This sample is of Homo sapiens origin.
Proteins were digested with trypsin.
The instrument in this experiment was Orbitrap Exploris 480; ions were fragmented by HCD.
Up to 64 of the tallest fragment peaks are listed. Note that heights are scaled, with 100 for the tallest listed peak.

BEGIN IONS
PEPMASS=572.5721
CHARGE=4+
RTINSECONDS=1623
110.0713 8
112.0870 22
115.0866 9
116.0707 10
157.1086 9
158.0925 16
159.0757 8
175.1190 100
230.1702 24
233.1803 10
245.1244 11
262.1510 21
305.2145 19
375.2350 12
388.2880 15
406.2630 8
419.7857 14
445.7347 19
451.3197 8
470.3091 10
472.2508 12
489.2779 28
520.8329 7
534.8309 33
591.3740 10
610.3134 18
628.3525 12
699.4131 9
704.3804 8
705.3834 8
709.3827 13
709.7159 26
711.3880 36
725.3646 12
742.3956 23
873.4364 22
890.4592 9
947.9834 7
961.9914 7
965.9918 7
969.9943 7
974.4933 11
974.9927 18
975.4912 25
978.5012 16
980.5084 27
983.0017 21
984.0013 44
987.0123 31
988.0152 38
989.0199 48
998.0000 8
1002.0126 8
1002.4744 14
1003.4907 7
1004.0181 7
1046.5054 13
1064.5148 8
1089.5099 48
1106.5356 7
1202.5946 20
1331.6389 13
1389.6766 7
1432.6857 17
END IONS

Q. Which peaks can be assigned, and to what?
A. y1 at 175.1190, y2 at 262.1510, y3 at 375.2350, y4 at 489.2779, y7 at 890.4592, y7^2 at 445.7347, y9 at 1106.5356, y10^2 at 610.3134, y12^2 at 725.3646, b1 at 406.2630, b2^2 at 419.7857, b3^2 at 470.3091, b4^2 at 534.8309, b5^2 at 591.3740, b7^2 at 699.4131, y1-H2O at 157.1086, y1-NH3 at 158.0925, y2-NH3 at 245.1244, y4-NH3 at 472.2508, y5-NH3 at 628.3525, y6-NH3 at 742.3956, y7-NH3 at 873.4364, y8-NH3 at 1002.4744, y9-NH3 at 1089.5099, y10-NH3 at 1202.5946, y11-NH3 at 1331.6389, y12-NH3 at 1432.6857, imm R-NH3 at 112.0870, intact tag at 305.2145

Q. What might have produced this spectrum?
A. (tmtpro)-TK(tmtpro)TEISEMNRNISR
Assignment confidence: 99%

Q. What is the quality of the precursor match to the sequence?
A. From the calculated m/z, 572.5726, an error of -0.8 ppm follows.